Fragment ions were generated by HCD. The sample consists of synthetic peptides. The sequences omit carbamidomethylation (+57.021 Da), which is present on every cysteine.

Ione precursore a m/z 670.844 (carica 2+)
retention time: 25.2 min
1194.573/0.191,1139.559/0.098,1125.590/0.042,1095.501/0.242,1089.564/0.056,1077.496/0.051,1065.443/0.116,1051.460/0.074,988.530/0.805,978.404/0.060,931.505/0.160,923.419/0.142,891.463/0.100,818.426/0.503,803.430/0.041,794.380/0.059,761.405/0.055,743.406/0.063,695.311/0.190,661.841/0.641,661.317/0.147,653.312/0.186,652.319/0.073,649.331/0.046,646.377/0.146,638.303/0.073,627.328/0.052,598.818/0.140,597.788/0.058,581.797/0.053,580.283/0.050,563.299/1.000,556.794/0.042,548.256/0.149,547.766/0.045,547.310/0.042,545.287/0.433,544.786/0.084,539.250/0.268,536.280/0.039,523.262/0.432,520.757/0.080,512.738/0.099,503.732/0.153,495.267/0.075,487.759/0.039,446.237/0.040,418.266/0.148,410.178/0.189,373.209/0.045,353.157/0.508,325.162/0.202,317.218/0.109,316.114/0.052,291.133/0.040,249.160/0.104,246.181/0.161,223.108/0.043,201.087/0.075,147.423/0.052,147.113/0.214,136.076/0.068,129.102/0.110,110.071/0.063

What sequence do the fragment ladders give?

Neutral precursor mass: 1339.673 Da, from m/z 670.844 at charge 2+.

y series (read from the C-terminus; start 19.018, water plus a proton):
y1 147.113: +128.095 = K
y2 246.181: +99.068 = V
y3 317.218: +71.037 = A
y4 418.266: +101.048 = T
y5 547.310: +129.044 = E
y6 646.377: +99.067 = V
y7 761.405: +115.028 = D
y8 818.426: +57.021 = G
y9 931.505: +113.079 = L/I
y10 988.530: +57.025 = G
y11 1125.590: +137.060 = H
Gap between the last y ion and the whole peptide (MH+): 215.09 = a gap that could be N + T, or Q + S

Take a proton (1.007) as the start and read the b series from the N-terminus:
b(n) 353.157: +352.150 = an unread stretch
b(n) 410.178: +57.021 = G
b(n) 523.262: +113.084 = L/I
b(n) 580.283: +57.021 = G
b(n) 695.311: +115.028 = D
b(n) 794.380: +99.069 = V
b(n) 923.419: +129.039 = E
b(n) 1095.501: +172.082 = a gap that could be A + T
b(n) 1194.573: +99.072 = V
Going from the last b ion to the whole peptide (MH+ minus water): 128.10 = K

Partial sequence: <215.09>HGLGDVETAVK. I and L are not distinguished.

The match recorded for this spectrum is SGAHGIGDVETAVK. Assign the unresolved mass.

The gap of 215.09 is SGA, calculated 215.091.
The peptide's calculated mass is 1339.673 Da.

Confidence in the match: 0.99
Peak labels: 110.071 -> imm. H, 129.102 -> y1-18, 147.113 -> y1, 246.181 -> y2, 317.218 -> y3, 325.162 -> a4, 353.157 -> b4, 410.178 -> b5, 418.266 -> y4, 495.267 -> a6, 503.732 -> b11-18^2, 512.738 -> b11^2, 523.262 -> b6, 539.250 -> b12-18^2, 547.310 -> y5, 548.256 -> b12^2, 563.299 -> y11^2, 580.283 -> b7, 597.788 -> b13^2, 598.818 -> y12^2, 627.328 -> y13^2, 646.377 -> y6, 661.841 -> parent-18^2, 695.311 -> b8, 761.405 -> y7, 794.380 -> b9, 818.426 -> y8, 923.419 -> b10, 931.505 -> y9, 988.530 -> y10, 1077.496 -> b12-18, 1095.501 -> b12, 1125.590 -> y11, 1194.573 -> b13